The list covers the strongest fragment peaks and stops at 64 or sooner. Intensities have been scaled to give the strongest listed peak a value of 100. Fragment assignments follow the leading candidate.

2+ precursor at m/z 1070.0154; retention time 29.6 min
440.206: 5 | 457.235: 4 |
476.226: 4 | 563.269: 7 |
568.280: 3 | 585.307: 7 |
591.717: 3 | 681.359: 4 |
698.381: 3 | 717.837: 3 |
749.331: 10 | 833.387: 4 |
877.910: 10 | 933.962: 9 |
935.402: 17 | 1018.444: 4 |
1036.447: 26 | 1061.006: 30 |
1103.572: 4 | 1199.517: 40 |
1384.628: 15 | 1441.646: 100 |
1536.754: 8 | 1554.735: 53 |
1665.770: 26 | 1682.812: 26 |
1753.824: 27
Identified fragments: 476.226 -> y4, 563.269 -> y5 +S, 749.331 -> y7 +GE, 935.402 -> y9 +GE, 1036.447 -> y10 +T, 1199.517 -> y11 +Y, 1384.628 -> y12 +K[+57.0215], 1441.646 -> y13 +G, 1554.735 -> y14 +L, 1682.812 -> y15 +Q, 1753.824 -> y16 +A, 933.962 -> y17++ +L, 457.235 -> b5, 585.307 -> b6 +Q, 698.381 -> b7 +L, 1103.572 -> b10 +GK[+57.0215]Y, 1018.444 -> y10-H2O, 1665.770 -> y15-NH3, 833.387 -> y15-NH3++, 440.206 -> b5-NH3, 568.280 -> b6-NH3, 681.359 -> b7-NH3, 1061.006 -> parent-H2O++
Peptide matches:
  ANSLAQLGK[+57.0215]YTGEGESEEAK: highly likely
Mods: carbamidomethylation on K9
Formula: C89H143N25O36
Precursor error: +1.6 ppm
Explained intensity: 95%
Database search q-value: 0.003
Measured neutral mass: 2138.016 Da
Residues whose order the peaks leave open: A1-S3, G12-E13, G14-E15, E17-K20

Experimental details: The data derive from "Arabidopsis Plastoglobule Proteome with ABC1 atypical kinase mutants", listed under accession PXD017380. Taxon: Arabidopsis thaliana. Experimental condition: strain: Col-0; time: 2.5 weeks growth; medium: soil, 16 hour photoperiod. Peptides were generated by digestion with trypsin. Mass spectrometer: Q Exactive.